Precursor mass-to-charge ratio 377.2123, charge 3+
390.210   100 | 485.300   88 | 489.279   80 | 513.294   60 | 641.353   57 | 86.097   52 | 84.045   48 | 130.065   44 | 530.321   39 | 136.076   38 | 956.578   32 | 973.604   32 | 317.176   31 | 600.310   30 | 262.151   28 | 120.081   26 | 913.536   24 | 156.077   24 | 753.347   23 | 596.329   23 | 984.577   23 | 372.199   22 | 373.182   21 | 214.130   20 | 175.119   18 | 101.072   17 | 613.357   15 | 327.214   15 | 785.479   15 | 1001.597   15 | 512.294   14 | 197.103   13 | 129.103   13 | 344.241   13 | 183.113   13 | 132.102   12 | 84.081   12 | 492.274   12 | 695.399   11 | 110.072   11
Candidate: GRLWQVQSR - very high, 99%
Elemental formula: C49H80N18O13 | Precursor mass error: -0.1 ppm | Intensity explained: 58% | Species: Homo sapiens | Observed mass: 1128.615 Da
Identified fragments: 84.05 = immonium Q-NH3; 86.10 = immonium L/I; 101.07 = immonium Q; 175.12 = y1; 197.10 = b2-NH3; 214.13 = b2; 262.15 = y2; 327.21 = b3; 372.20 = y3-H2O; 373.18 = y3-NH3; 390.21 = y3; 485.30 = a4; 489.28 = y4; 513.29 = b4; 600.31 = y5-NH3; 613.36 = a5; 641.35 = b5

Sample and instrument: Derived from Homo sapiens. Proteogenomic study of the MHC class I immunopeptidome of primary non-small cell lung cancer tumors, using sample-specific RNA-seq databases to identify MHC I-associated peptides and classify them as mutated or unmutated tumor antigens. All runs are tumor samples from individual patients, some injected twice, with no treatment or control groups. Experimental condition: material: lung tumor tissue; clinical group: non-small cell lung carcinoma; extract: MHC class I immunoprecipitation (W6/32), eluted peptides. A protease was not used on the sample before the peptides were measured. Mass spectrometer used: orbitrap.